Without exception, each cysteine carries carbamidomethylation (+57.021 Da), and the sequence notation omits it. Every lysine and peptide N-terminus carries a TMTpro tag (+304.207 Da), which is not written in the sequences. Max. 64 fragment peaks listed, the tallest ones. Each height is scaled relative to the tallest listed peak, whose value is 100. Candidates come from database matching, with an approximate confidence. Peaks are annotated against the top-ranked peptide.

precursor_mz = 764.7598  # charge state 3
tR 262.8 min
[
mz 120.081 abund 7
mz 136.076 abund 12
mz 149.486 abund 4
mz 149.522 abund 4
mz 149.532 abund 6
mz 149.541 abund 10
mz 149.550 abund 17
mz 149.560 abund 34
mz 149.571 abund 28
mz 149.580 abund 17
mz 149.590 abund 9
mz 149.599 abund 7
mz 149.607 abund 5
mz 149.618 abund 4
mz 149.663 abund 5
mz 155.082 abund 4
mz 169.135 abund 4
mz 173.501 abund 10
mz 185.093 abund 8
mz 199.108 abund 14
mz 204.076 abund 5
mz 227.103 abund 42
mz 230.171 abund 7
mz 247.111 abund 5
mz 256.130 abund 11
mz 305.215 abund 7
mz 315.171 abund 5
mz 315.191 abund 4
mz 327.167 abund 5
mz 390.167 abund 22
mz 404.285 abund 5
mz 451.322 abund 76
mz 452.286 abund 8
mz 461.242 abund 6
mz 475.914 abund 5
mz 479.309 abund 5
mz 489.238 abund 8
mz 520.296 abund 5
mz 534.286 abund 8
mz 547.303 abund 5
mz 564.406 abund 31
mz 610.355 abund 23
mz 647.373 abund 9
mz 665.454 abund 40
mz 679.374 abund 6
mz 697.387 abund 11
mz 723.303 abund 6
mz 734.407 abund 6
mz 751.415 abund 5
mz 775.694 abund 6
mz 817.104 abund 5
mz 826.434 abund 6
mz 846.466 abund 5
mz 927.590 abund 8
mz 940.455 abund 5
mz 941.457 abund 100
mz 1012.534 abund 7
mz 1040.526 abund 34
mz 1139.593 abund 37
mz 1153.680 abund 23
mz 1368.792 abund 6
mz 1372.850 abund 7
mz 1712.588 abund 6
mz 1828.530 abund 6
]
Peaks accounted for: 451.322 is y1 +K; 564.406 is y2 +L; 665.454 is y3 +T; 927.590 is y5 +YV; 1153.680 is y7 +PE; 452.286 is b1 +F; 610.355 is b3 +SA; 697.387 is b4 +S; 826.434 is b5 +E; 941.457 is b6 +D; 1040.526 is b7 +V; 1139.593 is b8 +V; 679.374 is b4-H2O; 1012.534 is a7; 199.108 is internal-PE-CO; 227.103 is internal-PE; 390.167 is internal-PEY; 489.238 is internal-VPEY; 120.081 is imm(F); 136.076 is imm(Y); 305.215 is whole tag
Candidate: FSASEDVVPEYVTLK
Estimated confidence: high
Modifications: only the fixed ones
Calculated mass: 2291.2546 Da
Precursor mass error: +1.3 ppm
Bonds covered: 11 of 14
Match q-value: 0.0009
Organism: Mus musculus
Measured neutral mass: 2291.258 Da
Termini: one end was not made by the enzyme
Residues whose order the peaks leave open: S2-A3, P9-E10, Y11-V12

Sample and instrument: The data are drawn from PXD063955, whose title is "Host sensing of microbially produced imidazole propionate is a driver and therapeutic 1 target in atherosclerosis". Species: Mus musculus. Peptides were produced with trypsin as the protease. Run on Orbitrap Fusion, fragmented with HCD.